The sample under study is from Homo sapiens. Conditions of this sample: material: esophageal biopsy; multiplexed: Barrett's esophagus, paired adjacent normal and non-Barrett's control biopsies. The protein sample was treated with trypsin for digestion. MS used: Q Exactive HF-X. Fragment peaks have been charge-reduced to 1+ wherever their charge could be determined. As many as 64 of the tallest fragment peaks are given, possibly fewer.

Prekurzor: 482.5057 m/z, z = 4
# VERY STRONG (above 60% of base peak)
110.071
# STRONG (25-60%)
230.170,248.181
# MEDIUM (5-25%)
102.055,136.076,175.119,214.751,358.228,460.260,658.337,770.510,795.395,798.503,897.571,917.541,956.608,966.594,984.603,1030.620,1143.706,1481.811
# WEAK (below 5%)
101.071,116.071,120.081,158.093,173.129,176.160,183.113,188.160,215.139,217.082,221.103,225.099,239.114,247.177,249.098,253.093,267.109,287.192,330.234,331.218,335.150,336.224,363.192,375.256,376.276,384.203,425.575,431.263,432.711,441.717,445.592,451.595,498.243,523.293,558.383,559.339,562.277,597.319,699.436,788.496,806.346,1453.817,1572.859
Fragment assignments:
- y1 +R, 175.119
- y2 +C(cam), 335.150
- y4 +NL, 562.277
- y6 +DE, 806.346
- b4, 699.436
- b5 +V, 798.503
- b6 +V, 897.571
- b7 +S, 984.603
- y1-NH3, 158.093
- b7-H2O, 966.594
- a5, 770.510
- a7, 956.608
- imm. E, 102.055
- imm. H, 110.071
- cleaved tag, 230.170
Candidate sequences: {"(tmt)-DRVVVVSHDENLC(cam)R": 0.99}
Molecular formula: C77[13C]4H136N25[15N]O26S; Calculated mass: 1925.9944 Da; Bonds covered: 8 of 13; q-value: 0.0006; Source protein: Lysophospholipase D GDPD3 (GDPD3, Q7L5L3); Species: Homo sapiens